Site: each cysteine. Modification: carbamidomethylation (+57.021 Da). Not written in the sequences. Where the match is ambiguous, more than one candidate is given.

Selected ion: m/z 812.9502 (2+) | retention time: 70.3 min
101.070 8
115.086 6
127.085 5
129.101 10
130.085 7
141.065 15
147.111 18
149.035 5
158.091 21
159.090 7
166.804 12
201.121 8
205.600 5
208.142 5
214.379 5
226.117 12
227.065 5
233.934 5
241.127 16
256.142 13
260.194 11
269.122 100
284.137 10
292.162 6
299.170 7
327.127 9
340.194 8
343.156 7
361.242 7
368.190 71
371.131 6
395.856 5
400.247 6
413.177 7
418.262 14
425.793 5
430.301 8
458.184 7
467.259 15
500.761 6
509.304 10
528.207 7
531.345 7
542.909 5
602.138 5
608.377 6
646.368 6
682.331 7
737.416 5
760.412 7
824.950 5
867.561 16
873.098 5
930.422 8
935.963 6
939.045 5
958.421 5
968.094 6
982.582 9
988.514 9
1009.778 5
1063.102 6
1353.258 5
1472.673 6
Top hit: [Carbamyl]-PQVVAVDINDLGTIK
Estimated confidence: 0.99
Modified residues: carbamylation on the N-terminus; Share of listed intensity explained: 53%; Precursor neutral mass: 1623.886 Da; Residues whose order the peaks leave open: A5-V6, D7-I8
Matched peaks:
| m/z | ion |
|---|---|
| 147.111 | y1 |
| 260.194 | y2 |
| 361.242 | y3 |
| 418.262 | y4 |
| 531.345 | y5 |
| 646.368 | y6 |
| 760.412 | y7 |
| 988.514 | y9 |
| 141.065 | b1 |
| 269.122 | b2 |
| 368.190 | b3 |
| 467.259 | b4 |
| 129.101 | y1-H2O |
| 130.085 | y1-NH3 |
| 400.247 | y4-H2O |
| 241.127 | a2 |
| 340.194 | a3 |
| 343.156 | internal DIN |
| 458.184 | internal DIND |
| 101.070 | imm. Q |

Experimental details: The sample material stems from Homo sapiens. Fragmentation method: HCD.